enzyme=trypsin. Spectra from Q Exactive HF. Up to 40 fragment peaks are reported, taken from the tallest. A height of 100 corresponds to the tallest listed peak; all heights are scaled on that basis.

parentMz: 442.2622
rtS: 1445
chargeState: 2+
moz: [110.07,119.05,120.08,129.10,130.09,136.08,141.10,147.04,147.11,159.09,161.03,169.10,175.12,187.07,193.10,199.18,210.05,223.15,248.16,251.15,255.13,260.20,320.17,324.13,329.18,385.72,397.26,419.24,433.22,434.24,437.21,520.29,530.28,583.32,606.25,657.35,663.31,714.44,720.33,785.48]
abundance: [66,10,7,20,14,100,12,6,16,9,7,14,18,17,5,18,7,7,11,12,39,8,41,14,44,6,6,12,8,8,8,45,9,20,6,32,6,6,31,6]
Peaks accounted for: imm. H (110.07), y1 (175.12), a2 (199.18), y5-H2O++ (320.17), y5++ (329.18), y6++ (385.72), y3 (419.24), y4 (520.29), y5 (657.35)
Peptide: LLHTMIR
ID confidence: very high, 99%
Modifications: none
Theoretical neutral mass: 882.5109 Da
Cleavages seen: 5 of 6
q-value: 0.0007